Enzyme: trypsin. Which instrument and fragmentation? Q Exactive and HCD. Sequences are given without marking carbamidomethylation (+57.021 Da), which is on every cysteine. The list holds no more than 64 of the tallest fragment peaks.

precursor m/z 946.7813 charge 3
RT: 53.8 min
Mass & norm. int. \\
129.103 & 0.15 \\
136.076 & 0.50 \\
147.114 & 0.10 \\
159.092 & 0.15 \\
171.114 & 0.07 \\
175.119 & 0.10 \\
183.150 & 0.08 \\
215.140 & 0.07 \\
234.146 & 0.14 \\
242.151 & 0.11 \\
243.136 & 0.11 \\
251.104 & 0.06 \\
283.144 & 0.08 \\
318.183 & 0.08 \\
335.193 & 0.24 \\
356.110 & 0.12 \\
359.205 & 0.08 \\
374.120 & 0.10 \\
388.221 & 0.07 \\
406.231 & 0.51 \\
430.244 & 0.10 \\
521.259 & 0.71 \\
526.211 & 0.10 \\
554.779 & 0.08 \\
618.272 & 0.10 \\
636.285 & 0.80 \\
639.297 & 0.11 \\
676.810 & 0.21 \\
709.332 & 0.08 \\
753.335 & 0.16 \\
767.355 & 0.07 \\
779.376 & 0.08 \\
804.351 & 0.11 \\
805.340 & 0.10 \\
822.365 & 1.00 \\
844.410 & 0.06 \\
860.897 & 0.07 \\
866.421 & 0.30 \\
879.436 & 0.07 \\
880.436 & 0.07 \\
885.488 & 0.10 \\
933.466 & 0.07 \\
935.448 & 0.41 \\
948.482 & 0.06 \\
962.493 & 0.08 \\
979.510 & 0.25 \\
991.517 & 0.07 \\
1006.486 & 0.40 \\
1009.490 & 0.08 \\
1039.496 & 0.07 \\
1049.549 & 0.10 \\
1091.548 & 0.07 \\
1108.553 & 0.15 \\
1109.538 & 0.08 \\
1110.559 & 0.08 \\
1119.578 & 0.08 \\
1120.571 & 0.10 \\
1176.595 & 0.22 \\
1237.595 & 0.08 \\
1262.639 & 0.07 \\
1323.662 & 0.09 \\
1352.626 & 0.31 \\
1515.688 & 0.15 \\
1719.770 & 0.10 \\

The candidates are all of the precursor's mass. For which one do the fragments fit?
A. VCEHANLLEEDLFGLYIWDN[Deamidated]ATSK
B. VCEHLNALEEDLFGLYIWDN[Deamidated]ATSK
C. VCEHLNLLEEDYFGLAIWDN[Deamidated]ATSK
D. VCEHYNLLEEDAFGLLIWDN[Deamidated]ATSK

C, which is VCEHLNLLEEDYFGLAIWDN[Deamidated]ATSK.

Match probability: 0.99
Fragment ions: 147.114 -> y1 | 234.146 -> y2 | 335.193 -> y3 | 406.231 -> y4 | 521.259 -> y5 | 636.285 -> y6 | 822.365 -> y7 | 935.448 -> y8 | 1006.486 -> y9 | 1119.578 -> y10 | 1176.595 -> y11 | 1323.662 -> y12 | 526.211 -> b4 | 639.297 -> b5 | 753.335 -> b6 | 866.421 -> b7 | 979.510 -> b8 | 1108.553 -> b9 | 554.779 -> b9++ | 1237.595 -> b10 | 1352.626 -> b11 | 676.810 -> b11++ | 1515.688 -> b12 | 1719.770 -> b14 | 129.103 -> y1-H2O | 159.092 -> y3-H2O++ | 388.221 -> y4-H2O | 618.272 -> y6-H2O | 804.351 -> y7-H2O | 805.340 -> y7-NH3 | 962.493 -> b8-NH3 | 171.114 -> int. GL | 215.140 -> int. LE-CO | 242.151 -> int. GLA | 243.136 -> int. LE | 318.183 -> int. FGL | 356.110 -> int. EED-H2O | 374.120 -> int. EED | 136.076 -> immonium Y